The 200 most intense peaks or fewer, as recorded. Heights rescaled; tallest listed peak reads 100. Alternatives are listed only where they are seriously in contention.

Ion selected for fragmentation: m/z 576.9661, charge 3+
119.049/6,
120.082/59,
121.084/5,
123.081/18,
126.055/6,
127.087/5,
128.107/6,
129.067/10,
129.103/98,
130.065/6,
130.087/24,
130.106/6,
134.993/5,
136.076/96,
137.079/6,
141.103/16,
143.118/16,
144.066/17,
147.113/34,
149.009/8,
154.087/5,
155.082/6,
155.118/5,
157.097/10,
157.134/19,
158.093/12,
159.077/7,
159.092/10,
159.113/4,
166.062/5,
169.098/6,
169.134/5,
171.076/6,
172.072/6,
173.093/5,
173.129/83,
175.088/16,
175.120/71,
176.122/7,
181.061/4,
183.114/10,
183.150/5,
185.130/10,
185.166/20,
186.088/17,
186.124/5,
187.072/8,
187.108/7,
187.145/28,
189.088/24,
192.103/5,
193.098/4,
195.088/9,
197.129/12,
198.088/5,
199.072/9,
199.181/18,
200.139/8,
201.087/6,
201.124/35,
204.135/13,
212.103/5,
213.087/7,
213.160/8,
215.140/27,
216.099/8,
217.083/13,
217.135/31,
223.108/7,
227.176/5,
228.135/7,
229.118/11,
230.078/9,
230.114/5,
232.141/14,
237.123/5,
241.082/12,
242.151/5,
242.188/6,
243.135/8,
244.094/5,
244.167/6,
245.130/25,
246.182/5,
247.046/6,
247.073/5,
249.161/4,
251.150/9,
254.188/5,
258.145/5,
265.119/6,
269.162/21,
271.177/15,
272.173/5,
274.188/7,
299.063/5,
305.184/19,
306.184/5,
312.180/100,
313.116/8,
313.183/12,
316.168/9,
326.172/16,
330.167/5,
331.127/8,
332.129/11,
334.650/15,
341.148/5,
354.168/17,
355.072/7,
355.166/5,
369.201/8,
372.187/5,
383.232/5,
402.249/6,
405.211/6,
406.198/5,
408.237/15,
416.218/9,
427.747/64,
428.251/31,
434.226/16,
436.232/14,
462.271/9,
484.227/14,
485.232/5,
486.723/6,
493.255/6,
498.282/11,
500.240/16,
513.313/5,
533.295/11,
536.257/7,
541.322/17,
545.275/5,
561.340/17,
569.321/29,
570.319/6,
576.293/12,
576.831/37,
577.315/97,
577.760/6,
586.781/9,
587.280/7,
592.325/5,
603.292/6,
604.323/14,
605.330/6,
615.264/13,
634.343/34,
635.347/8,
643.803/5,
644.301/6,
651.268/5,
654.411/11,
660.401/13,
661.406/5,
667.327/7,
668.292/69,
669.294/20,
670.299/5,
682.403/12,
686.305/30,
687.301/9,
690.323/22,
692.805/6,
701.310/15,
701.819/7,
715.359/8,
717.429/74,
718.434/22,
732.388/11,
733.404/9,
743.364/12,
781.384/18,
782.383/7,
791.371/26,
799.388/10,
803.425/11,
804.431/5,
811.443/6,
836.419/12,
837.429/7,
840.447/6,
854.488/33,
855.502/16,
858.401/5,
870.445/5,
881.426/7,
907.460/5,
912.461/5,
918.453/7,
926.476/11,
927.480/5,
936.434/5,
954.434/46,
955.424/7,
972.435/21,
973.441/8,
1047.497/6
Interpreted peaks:
y1	175.120
y2	274.188
y3	402.249
y4	604.323
y5	732.388
y6	803.425
y7	918.453
y8	1047.497
b5	498.282
b6	569.321
b7	682.403
b8	811.443
b9	926.476
y1-NH3	158.093
y5-NH3	715.359
a6	541.322
a7	654.411
imm W	159.092
y1 isotope	176.122
b6 isotope	570.319
y4 isotope	605.330
y6 isotope	804.431
b9 isotope	927.480
ID: RGQVGALEDAQW[Oxidation]QVR
Estimated confidence: toss-up

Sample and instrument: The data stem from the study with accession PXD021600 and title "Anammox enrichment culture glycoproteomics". The study's record names Candidatus Kuenenia stuttgartensis and Candidatus Brocadia sapporoensis. Experimental condition: material: enrichment culture biomass. Peptides were generated by digestion with trypsin. Recorded with HCD fragmentation (instrument: Q Exactive).